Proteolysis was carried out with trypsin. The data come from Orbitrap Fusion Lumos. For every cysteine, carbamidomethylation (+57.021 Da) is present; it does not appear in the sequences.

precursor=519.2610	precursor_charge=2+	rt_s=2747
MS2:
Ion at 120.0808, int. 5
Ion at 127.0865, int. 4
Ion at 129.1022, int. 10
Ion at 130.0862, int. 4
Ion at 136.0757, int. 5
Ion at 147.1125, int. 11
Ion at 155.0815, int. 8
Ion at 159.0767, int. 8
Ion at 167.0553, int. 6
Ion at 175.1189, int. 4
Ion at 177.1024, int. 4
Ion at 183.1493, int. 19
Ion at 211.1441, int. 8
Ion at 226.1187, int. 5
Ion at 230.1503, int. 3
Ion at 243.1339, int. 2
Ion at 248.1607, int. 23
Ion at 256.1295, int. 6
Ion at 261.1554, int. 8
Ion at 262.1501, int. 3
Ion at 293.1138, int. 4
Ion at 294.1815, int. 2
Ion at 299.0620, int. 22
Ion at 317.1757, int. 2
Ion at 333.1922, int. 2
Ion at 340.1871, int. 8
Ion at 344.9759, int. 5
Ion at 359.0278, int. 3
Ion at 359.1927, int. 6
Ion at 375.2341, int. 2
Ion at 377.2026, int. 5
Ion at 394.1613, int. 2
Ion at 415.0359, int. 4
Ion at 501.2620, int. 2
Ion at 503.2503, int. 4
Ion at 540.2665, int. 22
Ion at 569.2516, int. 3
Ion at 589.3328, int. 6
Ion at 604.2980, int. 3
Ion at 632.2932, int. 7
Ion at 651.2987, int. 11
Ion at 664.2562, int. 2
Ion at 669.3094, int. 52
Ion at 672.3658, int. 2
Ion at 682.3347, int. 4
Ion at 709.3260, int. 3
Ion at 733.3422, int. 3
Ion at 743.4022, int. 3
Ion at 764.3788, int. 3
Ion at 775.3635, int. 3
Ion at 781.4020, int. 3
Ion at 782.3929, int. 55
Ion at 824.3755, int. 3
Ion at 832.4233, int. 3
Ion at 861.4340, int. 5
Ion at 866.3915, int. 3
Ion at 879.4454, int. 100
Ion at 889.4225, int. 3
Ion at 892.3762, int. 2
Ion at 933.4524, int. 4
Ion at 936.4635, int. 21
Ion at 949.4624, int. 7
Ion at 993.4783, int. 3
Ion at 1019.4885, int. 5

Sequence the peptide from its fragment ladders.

The neutral mass is 1036.507 Da for the 2+ precursor at m/z 519.2610.

y series, C-terminal end first, starting from the mass of water plus a proton (19.018):
y1 147.1125: +128.0947 = K
y2 248.1607: +101.0482 = T
y3 377.2026: +129.0419 = E
y4 540.2665: +163.0639 = Y
y5 669.3094: +129.0429 = E
y6 782.3929: +113.0835 = L/I
y7 879.4454: +97.0525 = P
y8 936.4635: +57.0181 = G
From: last y ion; to: whole peptide (MH+); difference: 101.05 = T

From a start of one proton (1.007), the b ions read from the N-terminal end:
b2 159.0767: +158.0694 = a gap, perhaps A + S, or G + T
b3 256.1295: +97.0528 = P

Spectrum assigned to TGPLEYETK (calc. 1036.508 Da). The mass differences alone cannot distinguish L from I.

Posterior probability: 99%
Annotation: 147.1125 y1; 248.1607 y2; 377.2026 y3; 540.2665 y4; 669.3094 y5; 782.3929 y6; 879.4454 y7; 936.4635 y8; 159.0767 b2; 256.1295 b3; 129.1022 y1-H2O; 130.0862 y1-NH3; 230.1503 y2-H2O; 359.1927 y3-H2O; 651.2987 y5-H2O; 764.3788 y6-H2O; 861.4340 y7-H2O; 127.0865 int GP-CO; 155.0815 int GP; 183.1493 int PL-CO; 211.1441 int PL; 243.1339 int LE; 293.1138 int EY; 340.1871 int PLE; 394.1613 int YET; 503.2503 int PLEY; 632.2932 int PLEYE; 733.3422 int PLEYET; 136.0757 imm Y